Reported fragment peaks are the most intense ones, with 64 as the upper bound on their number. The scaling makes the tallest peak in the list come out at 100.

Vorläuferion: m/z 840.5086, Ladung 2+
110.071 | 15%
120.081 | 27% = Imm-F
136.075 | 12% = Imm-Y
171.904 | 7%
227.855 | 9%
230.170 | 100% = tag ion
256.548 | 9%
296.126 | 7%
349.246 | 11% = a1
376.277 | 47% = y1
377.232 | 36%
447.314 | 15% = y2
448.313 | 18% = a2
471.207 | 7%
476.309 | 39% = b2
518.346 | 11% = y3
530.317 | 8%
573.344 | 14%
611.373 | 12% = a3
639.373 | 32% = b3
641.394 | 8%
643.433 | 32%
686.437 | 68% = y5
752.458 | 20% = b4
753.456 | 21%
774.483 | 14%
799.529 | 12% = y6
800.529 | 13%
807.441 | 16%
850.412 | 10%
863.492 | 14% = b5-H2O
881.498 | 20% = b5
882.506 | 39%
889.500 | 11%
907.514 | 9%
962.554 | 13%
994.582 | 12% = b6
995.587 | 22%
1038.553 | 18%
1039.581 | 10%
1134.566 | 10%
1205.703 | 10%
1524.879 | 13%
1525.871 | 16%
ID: (+229.16)-FVYLELPAAAK(+229.16)
Assignment confidence: almost certain, 99%
Calculated monoisotopic mass: 1679.0064 Da; Mass error: -2.2 ppm; Intensity explained: 54%; Bonds covered: 8 of 10; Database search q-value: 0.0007; Protein match: Reelin (RELN, P78509); Protein's organism: Homo sapiens; Measured neutral mass: 1679.003 Da

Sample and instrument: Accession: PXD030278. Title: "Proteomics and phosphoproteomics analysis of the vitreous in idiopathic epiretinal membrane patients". The sample is from Homo sapiens. Sample conditions: material: vitreous humor. The peptides come from proteins digested with trypsin. Measured on Orbitrap Exploris 480 (HCD).